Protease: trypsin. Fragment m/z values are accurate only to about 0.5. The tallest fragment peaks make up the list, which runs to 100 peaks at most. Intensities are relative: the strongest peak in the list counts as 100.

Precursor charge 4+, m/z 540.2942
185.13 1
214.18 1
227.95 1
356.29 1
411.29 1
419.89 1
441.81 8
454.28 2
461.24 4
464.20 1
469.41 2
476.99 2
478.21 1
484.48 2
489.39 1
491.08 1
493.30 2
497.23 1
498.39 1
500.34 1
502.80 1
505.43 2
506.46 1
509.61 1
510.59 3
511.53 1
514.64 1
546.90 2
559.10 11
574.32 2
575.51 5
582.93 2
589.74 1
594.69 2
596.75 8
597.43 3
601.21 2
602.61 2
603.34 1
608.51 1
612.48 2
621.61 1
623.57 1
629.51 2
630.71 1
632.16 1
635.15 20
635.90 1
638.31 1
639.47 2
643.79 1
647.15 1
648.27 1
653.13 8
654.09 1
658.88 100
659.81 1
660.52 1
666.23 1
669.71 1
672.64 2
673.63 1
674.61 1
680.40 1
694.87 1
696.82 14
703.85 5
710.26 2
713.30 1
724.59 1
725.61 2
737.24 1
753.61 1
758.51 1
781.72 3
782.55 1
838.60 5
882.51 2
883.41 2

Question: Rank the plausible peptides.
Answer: ALADILRQQGPIPIAHC[+57.0215]ER - 99%

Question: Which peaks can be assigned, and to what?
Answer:
* 658.88 = y17^3
* 635.15 = y16^3
* 696.82 = y18^3
* 559.10 = y14^3
* 653.13 = y17-H2O^3 or y17-NH3^3
* 575.51 = y10^2
* 597.43 = b6
* 781.72 = y13^2
* 546.90 = y9^2
* 882.51 = y7
* 505.43 = b9^2
* 484.48 = b5
* 883.41 = y7 iso1

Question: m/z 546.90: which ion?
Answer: Ion y9^2 is the peak at m/z 546.90: the last 9 residues (PIPIAHCER), charge 2+.

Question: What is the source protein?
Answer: Protein shisa-6 (Shisa6, Q3UH99, Mus musculus), residues 220 to 238; it is shared, with other genes numbering 2.